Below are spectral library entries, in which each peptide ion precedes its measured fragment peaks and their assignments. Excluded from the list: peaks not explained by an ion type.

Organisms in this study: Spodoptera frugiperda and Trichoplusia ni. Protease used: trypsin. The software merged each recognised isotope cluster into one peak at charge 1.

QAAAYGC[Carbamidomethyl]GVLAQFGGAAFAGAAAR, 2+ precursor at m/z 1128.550
120.081 Th, 44 [imm(F)]
136.076 Th, 24 [imm(Y)]
175.119 Th, 37 [y1]
182.093 Th, 9 [b2-H2O]
200.103 Th, 25 [b2]
214.118 Th, 7 [int AAA]
218.059 Th, 7 [int GC[Carbamidomethyl]]
246.156 Th, 8 [y2]
253.130 Th, 11 [b3-H2O]
254.113 Th, 16 [b3-NH3]
271.140 Th, 29 [b3]
292.129 Th, 7 [int AYG]
317.192 Th, 9 [y3]
324.167 Th, 17 [b4-H2O]
325.150 Th, 32 [b4-NH3]
342.178 Th, 17 [b4]
445.252 Th, 20 [y5]
488.215 Th, 23 [b5-NH3]
516.292 Th, 16 [y6]
545.236 Th, 19 [b6-NH3]
562.258 Th, 6 [b6]
663.357 Th, 14 [y7]
734.398 Th, 14 [y8]
762.293 Th, 7 [b8-NH3]
862.461 Th, 13 [y10]
919.476 Th, 59 [y11]
1066.544 Th, 64 [y12]
1119.548 Th, 8 [precursor-H2O(2+)]
1194.603 Th, 57 [y13]
1265.637 Th, 85 [y14]
1378.723 Th, 100 [y15]
1477.781 Th, 8 [y16]
1534.808 Th, 34 [y17]
1694.858 Th, 9 [y18]
1751.865 Th, 49 [y19]
1914.933 Th, 23 [y20]
Confidence: 99%

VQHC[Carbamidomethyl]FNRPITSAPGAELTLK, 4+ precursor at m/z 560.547
110.072 Th, 63 [imm(H)]
120.081 Th, 12 [imm(F)]
127.087 Th, 6 [int PG-CO]
129.102 Th, 33 [y1-H2O]
130.086 Th, 27 [y1-NH3]
147.113 Th, 40 [y1]
155.081 Th, 15 [int PG]
187.144 Th, 6 [int IT-CO]
201.087 Th, 6 [int AE]
211.108 Th, 10 [b2-NH3]
215.139 Th, 7 [int IT]
226.119 Th, 9 [int APG]
228.134 Th, 13 [b2]
258.109 Th, 7 [int GAE]
260.197 Th, 14 [y2]
298.097 Th, 8 [int HC[Carbamidomethyl]]
355.161 Th, 16 [int PGAE]
361.245 Th, 14 [y3]
365.193 Th, 17 [b3]
468.247 Th, 8 [int PGAEL]
471.722 Th, 10 [b7(2+)]
474.329 Th, 11 [y4]
569.289 Th, 7 [int PGAELT]
603.373 Th, 9 [y5]
674.408 Th, 8 [y6]
731.429 Th, 49 [y7]
828.483 Th, 100 [y8]
1039.488 Th, 8 [b8]
1124.578 Th, 17 [a9]
1152.569 Th, 13 [b9]
1235.609 Th, 16 [b10-H2O]
1253.619 Th, 10 [b10]
1322.639 Th, 31 [b11-H2O]
1340.652 Th, 18 [b11]
1393.679 Th, 12 [b12-H2O]
1411.688 Th, 7 [b12]
Confidence: 99%

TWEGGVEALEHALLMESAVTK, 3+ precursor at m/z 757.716
110.072 Th, 8 [imm(H)]
129.102 Th, 16 [y1-H2O]
130.086 Th, 8 [y1-NH3]
147.113 Th, 14 [y1]
159.091 Th, 13 [imm(W)]
187.071 Th, 12 [int EG]
201.123 Th, 8 [y4-NH3(2+)]
230.150 Th, 7 [y2-H2O]
248.160 Th, 26 [y2]
260.139 Th, 100 [a2]
270.122 Th, 4 [b2-H2O]
286.139 Th, 7 [int GVE]
288.134 Th, 55 [b2]
343.160 Th, 4 [int EGGV]
347.228 Th, 7 [y3]
417.178 Th, 3 [b3]
418.267 Th, 4 [y4]
451.229 Th, 3 [int ALEH]
505.298 Th, 8 [y5]
634.341 Th, 6 [y6]
765.381 Th, 12 [y7]
878.465 Th, 11 [y8]
991.545 Th, 6 [y9]
1062.592 Th, 11 [y10]
1199.643 Th, 17 [y11]
1328.688 Th, 9 [y12]
1441.771 Th, 4 [y13]
1641.847 Th, 4 [y15]
1854.963 Th, 9 [y18]
1965.982 Th, 8 [y19-H2O]
Confidence: 98%

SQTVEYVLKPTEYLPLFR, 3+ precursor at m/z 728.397
120.081 Th, 16 [imm(F)]
136.076 Th, 22 [imm(Y)]
173.128 Th, 11 [int TV-CO]
175.119 Th, 17 [y1]
183.113 Th, 5 [int TV-H2O]
183.149 Th, 5 [int LP-CO]
185.165 Th, 5 [int VL-CO]
198.087 Th, 2 [b2-H2O]
199.072 Th, 7 [b2-NH3]
201.123 Th, 11 [int TV]
211.144 Th, 2 [int LP]
213.160 Th, 2 [int VL]
216.098 Th, 35 [b2]
226.155 Th, 4 [int KP]
229.118 Th, 8 [int VE]
235.144 Th, 4 [int YV-CO]
242.187 Th, 13 [int LK]
263.140 Th, 8 [int YV]
265.119 Th, 5 [int EY-CO]
293.113 Th, 12 [int EY]
299.135 Th, 16 [b3-H2O]
312.153 Th, 4 [int TVE-H2O]
317.145 Th, 8 [b3]
330.166 Th, 9 [int TVE]
374.172 Th, 4 [int VEY-H2O]
392.181 Th, 17 [int VEY]
398.201 Th, 4 [b4-H2O]
493.229 Th, 5 [int TVEY]
532.323 Th, 22 [y4]
568.312 Th, 2 [y9(2+)]
604.299 Th, 2 [int PTEYL]
645.410 Th, 5 [y5]
937.516 Th, 6 [y7]
1038.567 Th, 8 [y8]
1135.614 Th, 100 [y9]
1263.710 Th, 28 [y10]
1376.807 Th, 8 [y11]
Confidence: 99%

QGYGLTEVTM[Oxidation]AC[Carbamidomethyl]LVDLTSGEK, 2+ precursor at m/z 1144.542
129.102 Th, 30 [y1-H2O]
130.086 Th, 16 [y1-NH3]
136.075 Th, 52 [imm(Y)]
147.113 Th, 32 [y1]
168.077 Th, 15 [b2-H2O]
186.087 Th, 29 [b2]
201.123 Th, 12 [int VT]
215.138 Th, 13 [int LT]
231.097 Th, 17 [int TE]
278.114 Th, 16 [int GYG]
330.165 Th, 12 [int TEV]
332.123 Th, 62 [b3-NH3]
333.177 Th, 29 [y3]
349.149 Th, 28 [b3]
388.161 Th, 20 [b4-H2O]
389.145 Th, 100 [b4-NH3]
391.198 Th, 13 [int GYGL]
406.171 Th, 17 [b4]
420.208 Th, 65 [y4]
502.230 Th, 42 [b5-NH3]
521.256 Th, 67 [y5]
603.275 Th, 41 [b6-NH3]
634.340 Th, 69 [y6]
731.339 Th, 21 [b7-H2O]
732.326 Th, 19 [b7-NH3]
749.365 Th, 93 [y7]
830.402 Th, 22 [b8-H2O]
848.434 Th, 37 [y8]
961.519 Th, 16 [y9]
1121.551 Th, 36 [y10]
1192.586 Th, 49 [y11]
1275.626 Th, 23 [y12-CH4SO]
1339.619 Th, 21 [y12]
1376.670 Th, 69 [y13-CH4SO]
1475.731 Th, 28 [y14-CH4SO]
1705.825 Th, 22 [y16-CH4SO]
Confidence: 99%